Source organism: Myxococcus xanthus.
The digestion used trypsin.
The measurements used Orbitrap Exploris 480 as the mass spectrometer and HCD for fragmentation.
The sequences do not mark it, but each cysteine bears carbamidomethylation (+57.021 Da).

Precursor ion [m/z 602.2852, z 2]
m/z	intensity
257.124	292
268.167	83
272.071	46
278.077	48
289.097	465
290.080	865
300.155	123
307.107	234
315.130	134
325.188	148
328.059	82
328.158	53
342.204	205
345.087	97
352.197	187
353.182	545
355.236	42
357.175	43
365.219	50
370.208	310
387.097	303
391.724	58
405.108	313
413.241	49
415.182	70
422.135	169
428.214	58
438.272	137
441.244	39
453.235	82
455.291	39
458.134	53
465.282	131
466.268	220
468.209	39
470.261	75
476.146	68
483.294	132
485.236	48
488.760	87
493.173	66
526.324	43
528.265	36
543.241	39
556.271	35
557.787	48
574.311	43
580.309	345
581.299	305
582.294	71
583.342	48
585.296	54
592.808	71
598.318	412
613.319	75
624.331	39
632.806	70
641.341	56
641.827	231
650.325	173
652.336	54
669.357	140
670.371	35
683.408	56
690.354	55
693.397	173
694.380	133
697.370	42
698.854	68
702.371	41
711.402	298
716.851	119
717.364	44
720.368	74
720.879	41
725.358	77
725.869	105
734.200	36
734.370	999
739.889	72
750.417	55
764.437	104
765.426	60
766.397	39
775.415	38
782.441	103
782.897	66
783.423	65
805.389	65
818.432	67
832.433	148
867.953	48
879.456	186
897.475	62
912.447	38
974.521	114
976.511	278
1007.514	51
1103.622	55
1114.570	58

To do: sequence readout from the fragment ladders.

Precursor m/z 602.2852, charge 2+, neutral mass 1202.556 Da.

y series, reading in from the C-terminus, initial value water plus a proton (19.018):
y2 307.107: +288.089 = a gap (could be C(+57.02) + Q, in either order)
y3 422.135: +115.028 = D
y4 493.173: +71.038 = A
From the last y ion to the intact peptide (MH+): 710.39 = unidentified residues

b ladder from the N-terminus, baseline proton = 1.007:
b2 257.124: +256.117 = a gap consistent with Q + Q
b3 370.208: +113.084 = L/I
b4 483.294: +113.086 = L/I
b5 598.318: +115.024 = D
b6 711.402: +113.084 = L/I
b7 782.441: +71.039 = A
b8 897.475: +115.034 = D
MH+ minus water minus the last b ion: 288.08 = a gap (could be C(+57.02) + Q, in either order)

So far the sequence reads [256.117 Da]LLDLAD[288.089 Da], with masses in place of the unread parts. L stands for leucine or isoleucine, which have the same mass.

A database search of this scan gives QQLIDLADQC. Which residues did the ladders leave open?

Gap 256.117 -> QQ (256.117)
Gap 288.089 -> QC(cam) (288.089)
Its calculated mass is 1202.560 Da, and the precursor gives 1202.556.

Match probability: 99%
Ions assigned: b2 = 257.124, y2-H2O = 289.097, y2-NH3 = 290.080, internal DLA = 300.155, y2 = 307.107, internal ADQ = 315.130, internal LID = 342.204, b3-H2O = 352.197, b3-NH3 = 353.182, internal QLI = 355.236, b3 = 370.208, y3-NH3 = 405.108, internal IDLA = 413.241, internal DLAD = 415.182, y3 = 422.135, internal LADQ = 428.214, b4-H2O = 465.282, b4-NH3 = 466.268, internal QLID = 470.261, y4-NH3 = 476.146, b4 = 483.294, y4 = 493.173, b5-H2O = 580.309, b5-NH3 = 581.299, b5 = 598.318, a6 = 683.408, b6-H2O = 693.397, b6-NH3 = 694.380, b6 = 711.402, b7-H2O = 764.437, b7 = 782.441, b8-H2O = 879.456, b8 = 897.475, b9-H2O = 1007.514